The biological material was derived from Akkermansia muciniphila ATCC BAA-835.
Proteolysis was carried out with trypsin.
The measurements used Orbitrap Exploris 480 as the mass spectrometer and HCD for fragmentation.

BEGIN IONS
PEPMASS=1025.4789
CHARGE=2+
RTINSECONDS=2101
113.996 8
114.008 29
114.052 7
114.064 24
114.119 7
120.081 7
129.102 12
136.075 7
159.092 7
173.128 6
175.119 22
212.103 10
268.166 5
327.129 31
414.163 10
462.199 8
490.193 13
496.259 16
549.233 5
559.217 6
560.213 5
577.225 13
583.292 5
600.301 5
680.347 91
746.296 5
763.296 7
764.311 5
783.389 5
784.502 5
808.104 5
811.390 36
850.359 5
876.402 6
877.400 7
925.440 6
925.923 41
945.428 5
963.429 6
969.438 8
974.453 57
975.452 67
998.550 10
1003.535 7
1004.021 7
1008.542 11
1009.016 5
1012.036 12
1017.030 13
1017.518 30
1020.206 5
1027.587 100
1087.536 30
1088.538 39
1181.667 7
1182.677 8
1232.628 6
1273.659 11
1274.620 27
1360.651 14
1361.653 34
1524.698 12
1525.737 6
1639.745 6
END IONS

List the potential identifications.
ISPNDYSWIYMPSPSHR
Reliability: confident, 99%

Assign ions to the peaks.
y6: 680.347
y8 isotope: 975.452
y8: 974.453
y9 isotope: 1088.538
y7: 811.390
PND internal: 327.129
y9: 1087.536
y1: 175.119
y4: 496.259
y11: 1360.651
PNDY internal: 490.193
PNDYS internal: 577.225
SPND internal: 414.163
imm. Y: 136.075
imm. W: 159.092
a2: 173.128
b8: 963.429
y5: 583.292

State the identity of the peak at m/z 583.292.
m/z 583.292 is identified as y5, representing the last 5 residues (SPSHR), charge 1+.